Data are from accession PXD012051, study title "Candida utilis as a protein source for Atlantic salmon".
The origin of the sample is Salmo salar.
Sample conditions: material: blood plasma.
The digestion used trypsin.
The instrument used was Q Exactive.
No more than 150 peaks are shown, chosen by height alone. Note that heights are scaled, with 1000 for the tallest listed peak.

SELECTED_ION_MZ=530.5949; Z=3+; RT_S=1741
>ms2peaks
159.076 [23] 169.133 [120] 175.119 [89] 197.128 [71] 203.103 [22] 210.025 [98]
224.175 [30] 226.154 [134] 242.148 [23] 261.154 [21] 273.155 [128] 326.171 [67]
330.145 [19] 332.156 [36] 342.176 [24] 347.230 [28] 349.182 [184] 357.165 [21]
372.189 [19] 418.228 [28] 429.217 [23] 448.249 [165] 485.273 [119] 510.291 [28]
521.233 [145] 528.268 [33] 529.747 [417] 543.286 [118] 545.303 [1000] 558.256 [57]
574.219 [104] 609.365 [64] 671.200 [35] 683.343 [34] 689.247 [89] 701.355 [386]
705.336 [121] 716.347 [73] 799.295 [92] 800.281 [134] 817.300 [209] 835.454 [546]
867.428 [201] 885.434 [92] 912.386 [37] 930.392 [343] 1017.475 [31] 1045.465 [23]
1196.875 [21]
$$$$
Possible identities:
  GTGIRTDPSC(+57.02)PVSSR: confident
Modified residues: carbamidomethylation on C10
Molecular formula: C63H108N22O24S
Theoretical neutral mass: 1588.7628 Da
Precursor error: +0.1 ppm
Cleavages seen: 7 of 14
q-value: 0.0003
Precursor neutral mass: 1588.763 Da
Residues whose order the peaks leave open: G1-T2, G3-D7, P8-S9
Fragment ions:
b2: 159.076
int(PV-CO): 169.133
y1: 175.119
int(PV): 197.128
y5^2: 273.155
y3-NH3: 332.156
b7-H2O^2: 342.176
y3: 349.182
y4: 448.249
y5: 545.303
b7-H2O: 683.343
b7: 701.355
y6: 705.336
y13^2: 716.347
b9-H2O: 867.428
b9: 885.434
a10: 1017.475
b10: 1045.465